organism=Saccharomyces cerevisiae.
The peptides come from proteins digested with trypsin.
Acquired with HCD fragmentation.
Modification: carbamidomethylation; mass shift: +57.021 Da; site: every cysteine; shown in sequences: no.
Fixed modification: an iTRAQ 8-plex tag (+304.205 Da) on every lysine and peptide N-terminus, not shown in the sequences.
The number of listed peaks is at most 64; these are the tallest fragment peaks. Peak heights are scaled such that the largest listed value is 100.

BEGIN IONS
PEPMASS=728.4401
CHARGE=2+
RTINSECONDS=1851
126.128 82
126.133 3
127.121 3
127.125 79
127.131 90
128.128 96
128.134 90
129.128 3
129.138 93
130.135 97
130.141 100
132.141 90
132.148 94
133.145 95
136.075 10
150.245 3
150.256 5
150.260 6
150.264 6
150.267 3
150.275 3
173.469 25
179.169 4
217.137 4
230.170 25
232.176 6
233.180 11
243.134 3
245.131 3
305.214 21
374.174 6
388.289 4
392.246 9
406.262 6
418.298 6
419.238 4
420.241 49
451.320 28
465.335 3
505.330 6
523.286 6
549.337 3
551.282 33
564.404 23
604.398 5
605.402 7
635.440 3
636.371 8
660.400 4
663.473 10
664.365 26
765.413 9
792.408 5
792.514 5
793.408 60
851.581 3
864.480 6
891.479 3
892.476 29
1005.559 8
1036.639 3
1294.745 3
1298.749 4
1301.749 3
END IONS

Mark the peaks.
- 451.32: y1
- 564.40: y2
- 663.47: y3
- 792.51: y4
- 1036.64: y6
- 420.24: b1
- 551.28: b2
- 664.37: b3
- 793.41: b4
- 892.48: b5
- 1005.56: b6
- 392.25: a1
- 523.29: a2
- 636.37: a3
- 765.41: a4
- 864.48: a5
- 305.21: cleaved tag

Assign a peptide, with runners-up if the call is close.
DMLEVLK (high, 99%)

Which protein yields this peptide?
PAB1-binding protein 1 (PBP1, P53297), residues 403 to 409.

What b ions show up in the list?
b1, b2, b3, b4, b5 and b6.

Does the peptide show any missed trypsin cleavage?
No missed cleavages.

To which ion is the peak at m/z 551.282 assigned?
The identity of the m/z 551.282 peak is b2: the first 2 residues (DM), charge 1+.